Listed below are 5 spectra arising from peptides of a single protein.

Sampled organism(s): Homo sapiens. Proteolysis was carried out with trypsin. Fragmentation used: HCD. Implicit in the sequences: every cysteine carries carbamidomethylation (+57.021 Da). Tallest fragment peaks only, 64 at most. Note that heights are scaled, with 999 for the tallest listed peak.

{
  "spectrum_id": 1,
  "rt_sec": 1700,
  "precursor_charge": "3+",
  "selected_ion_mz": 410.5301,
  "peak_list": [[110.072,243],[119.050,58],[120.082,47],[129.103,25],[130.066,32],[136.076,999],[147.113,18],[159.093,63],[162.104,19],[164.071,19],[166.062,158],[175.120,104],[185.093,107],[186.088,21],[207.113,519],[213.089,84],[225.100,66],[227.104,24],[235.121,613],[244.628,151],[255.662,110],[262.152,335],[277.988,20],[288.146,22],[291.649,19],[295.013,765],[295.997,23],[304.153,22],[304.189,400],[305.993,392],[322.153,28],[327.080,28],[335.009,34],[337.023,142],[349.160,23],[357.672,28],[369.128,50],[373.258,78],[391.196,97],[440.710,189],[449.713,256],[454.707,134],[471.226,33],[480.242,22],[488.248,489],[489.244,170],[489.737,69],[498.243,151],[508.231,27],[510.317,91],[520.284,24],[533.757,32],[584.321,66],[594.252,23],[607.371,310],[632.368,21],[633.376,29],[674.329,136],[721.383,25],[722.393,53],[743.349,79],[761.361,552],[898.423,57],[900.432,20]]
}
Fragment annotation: y1 = 175.120; y2 = 262.152; y3 = 391.196; y4 = 488.248; y4++ = 244.628; y5 = 674.329; y6 = 761.361; y7 = 898.423; y7++ = 449.713; y8++ = 498.243; y9++ = 533.757; y4-NH3 = 471.226; y6-H2O = 743.349; y7-H2O++ = 440.710; a2 = 207.113; internal HS = 225.100; internal PE = 227.104; internal PH = 235.121; internal PHS = 322.153; internal PHSW = 508.231; immonium H = 110.072; immonium Y = 136.076; immonium W = 159.093
Putative peptide: YAPHSWPESR
How sure: 99%
Alternatives: none

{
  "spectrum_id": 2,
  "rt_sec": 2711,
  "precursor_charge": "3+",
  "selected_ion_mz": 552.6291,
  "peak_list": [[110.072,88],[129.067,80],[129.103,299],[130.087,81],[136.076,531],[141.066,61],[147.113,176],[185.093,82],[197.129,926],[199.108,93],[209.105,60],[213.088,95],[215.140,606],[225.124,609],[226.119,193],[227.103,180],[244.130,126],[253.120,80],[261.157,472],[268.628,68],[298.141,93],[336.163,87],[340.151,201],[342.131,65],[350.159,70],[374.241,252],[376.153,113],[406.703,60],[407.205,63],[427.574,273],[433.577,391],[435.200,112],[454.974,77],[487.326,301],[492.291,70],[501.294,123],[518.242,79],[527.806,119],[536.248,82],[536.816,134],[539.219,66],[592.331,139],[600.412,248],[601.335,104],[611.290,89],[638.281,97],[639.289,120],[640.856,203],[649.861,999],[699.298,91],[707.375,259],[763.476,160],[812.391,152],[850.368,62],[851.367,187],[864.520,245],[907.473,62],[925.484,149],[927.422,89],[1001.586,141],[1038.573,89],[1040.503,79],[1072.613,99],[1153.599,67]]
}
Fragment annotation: y1 = 147.113; y2 = 261.157; y3 = 374.241; y4 = 487.326; y5 = 600.412; y6 = 763.476; y7 = 864.520; y8 = 1001.586; y8++ = 501.294; y9 = 1072.613; y9++ = 536.816; y10++ = 601.335; y11++ = 649.861; y11+++ = 433.577; y12++ = 707.375; y1-H2O = 129.103; y1-NH3 = 130.087; y2-NH3 = 244.130; y8-H2O++ = 492.291; y9-H2O++ = 527.806; y10-H2O++ = 592.331; y11-H2O++ = 640.856; b2-H2O = 225.124; b3-H2O = 340.151; a2 = 215.140; internal DP-CO = 185.093; internal PE-CO = 199.108; internal AH = 209.105; internal DP = 213.088; internal PE = 227.103; internal PEA = 298.141; internal DPE = 342.131; internal PEAH = 435.200; internal PEAHT = 536.248; immonium H = 110.072; immonium Y = 136.076
Putative peptide: ELDPEAHTYILLNK
How sure: 99%
Alternatives: none

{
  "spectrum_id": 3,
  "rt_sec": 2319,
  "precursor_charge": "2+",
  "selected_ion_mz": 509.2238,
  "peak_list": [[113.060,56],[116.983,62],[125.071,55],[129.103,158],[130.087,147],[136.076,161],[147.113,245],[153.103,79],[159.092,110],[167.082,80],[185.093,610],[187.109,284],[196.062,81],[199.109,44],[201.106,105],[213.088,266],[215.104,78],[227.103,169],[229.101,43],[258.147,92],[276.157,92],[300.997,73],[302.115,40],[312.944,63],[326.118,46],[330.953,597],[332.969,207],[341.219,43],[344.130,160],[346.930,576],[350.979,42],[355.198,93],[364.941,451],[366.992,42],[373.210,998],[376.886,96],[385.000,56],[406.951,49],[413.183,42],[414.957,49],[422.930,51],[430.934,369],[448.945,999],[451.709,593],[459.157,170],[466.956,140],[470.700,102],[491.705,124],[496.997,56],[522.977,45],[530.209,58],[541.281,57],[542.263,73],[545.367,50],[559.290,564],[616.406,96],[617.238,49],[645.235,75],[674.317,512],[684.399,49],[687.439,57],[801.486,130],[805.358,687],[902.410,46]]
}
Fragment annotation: y1 = 147.113; y2 = 276.157; y3 = 373.210; y4 = 559.290; y5 = 674.317; y6 = 805.358; y7 = 902.410; y7++ = 451.709; b2 = 213.088; b3 = 344.130; b4 = 459.157; b5 = 645.235; y1-H2O = 129.103; y1-NH3 = 130.087; y2-H2O = 258.147; y3-H2O = 355.198; y4-H2O = 541.281; y4-NH3 = 542.263; b3-H2O = 326.118; a2 = 185.093; a5 = 617.238; internal PE-CO = 199.109; internal PM-CO = 201.106; internal PE = 227.103; internal PM = 229.101; internal DW = 302.115; internal WPE = 413.183; internal PMDW = 530.209; immonium W = 159.092
Putative peptide: DPMDWPEK
How sure: 99%
Alternatives: none

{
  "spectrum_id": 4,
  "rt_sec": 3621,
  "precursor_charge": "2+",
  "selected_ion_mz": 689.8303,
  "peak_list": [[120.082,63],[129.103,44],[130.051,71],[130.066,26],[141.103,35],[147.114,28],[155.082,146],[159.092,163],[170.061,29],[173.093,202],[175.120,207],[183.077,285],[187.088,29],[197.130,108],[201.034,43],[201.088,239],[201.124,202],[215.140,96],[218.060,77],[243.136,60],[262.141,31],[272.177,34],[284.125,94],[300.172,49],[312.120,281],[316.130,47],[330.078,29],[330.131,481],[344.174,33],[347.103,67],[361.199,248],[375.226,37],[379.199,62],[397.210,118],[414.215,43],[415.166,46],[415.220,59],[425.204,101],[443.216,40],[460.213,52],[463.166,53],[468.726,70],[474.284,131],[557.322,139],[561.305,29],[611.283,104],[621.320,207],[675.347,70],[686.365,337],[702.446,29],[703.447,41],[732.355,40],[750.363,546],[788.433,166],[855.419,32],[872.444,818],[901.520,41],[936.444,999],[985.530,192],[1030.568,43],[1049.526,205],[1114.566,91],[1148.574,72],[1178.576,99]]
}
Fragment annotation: y1 = 175.120; y2 = 361.199; y3 = 474.284; y4 = 621.320; y5 = 750.363; y6 = 936.444; y6++ = 468.726; y7 = 1049.526; y8 = 1178.576; b2 = 201.088; b3 = 330.131; b4 = 443.216; y2-NH3 = 344.174; y4-CH4SO = 557.322; y5-CH4SO = 686.365; y5-H2O = 732.355; y6-CH4SO = 872.444; y6-NH3++ = 460.213; y7-CH4SO = 985.530; y8-CH4SO = 1114.566; b2-H2O = 183.077; b3-H2O = 312.120; b4-H2O = 425.204; b5-H2O = 611.283; a2 = 173.093; a4 = 415.220; internal EI-CO = 215.140; internal EI = 243.136; internal IW-CO = 272.177; internal IW = 300.172; internal WE = 316.130; internal WEM[Oxidation] = 463.166; immonium W = 159.092
Putative peptide: EAEIWEM[Oxidation]LWR
How sure: 99%
Alternatives: none

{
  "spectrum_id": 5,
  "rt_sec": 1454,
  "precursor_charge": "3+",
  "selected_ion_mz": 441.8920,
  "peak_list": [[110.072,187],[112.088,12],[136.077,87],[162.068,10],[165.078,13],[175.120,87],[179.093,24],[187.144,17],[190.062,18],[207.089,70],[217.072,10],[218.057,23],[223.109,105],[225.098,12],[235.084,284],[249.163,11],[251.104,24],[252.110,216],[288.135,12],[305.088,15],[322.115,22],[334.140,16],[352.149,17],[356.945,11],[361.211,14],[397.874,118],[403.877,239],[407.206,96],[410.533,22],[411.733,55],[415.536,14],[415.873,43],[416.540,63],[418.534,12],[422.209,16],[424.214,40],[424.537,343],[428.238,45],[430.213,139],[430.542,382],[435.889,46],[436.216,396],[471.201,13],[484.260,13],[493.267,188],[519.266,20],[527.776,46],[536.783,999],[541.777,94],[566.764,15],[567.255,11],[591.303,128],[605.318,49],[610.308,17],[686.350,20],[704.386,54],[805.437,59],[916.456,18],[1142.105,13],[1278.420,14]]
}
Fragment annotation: y1 = 175.120; y5++ = 361.211; y6++ = 411.733; y7++ = 493.267; y8++ = 536.783; y9++ = 605.318; y9+++ = 403.877; b2 = 252.110; y3-NH3 = 428.238; y4-NH3 = 591.303; y5-NH3 = 704.386; y6-NH3 = 805.437; y7-H2O++ = 484.260; y8-H2O++ = 527.776; b2-NH3 = 235.084; b3-NH3 = 322.115; b9-NH3++ = 566.764; parent-H2O+++ = 435.889; parent-NH3+++ = 436.216; internal HS-H2O = 207.089; internal SY-CO = 223.109; internal HS = 225.098; internal SY = 251.104; internal SYT-H2O = 334.140; internal SYT = 352.149; immonium H = 110.072; immonium R-NH3 = 112.088; immonium Y = 136.077
Putative peptide: NHSYTLYNRR
How sure: 99%
Alternatives: none

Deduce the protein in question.
Melanoma-associated antigen E1 (MAGEE1, Q9HCI5).

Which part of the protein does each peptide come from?
ELDPEAHTYILLNK (550-563), EAEIWEMLWR (600-609), DPMDWPEK (679-686), YAPHSWPESR (735-744), NHSYTLYNRR (809-818).

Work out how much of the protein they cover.
Coverage 5% (52/957 residues).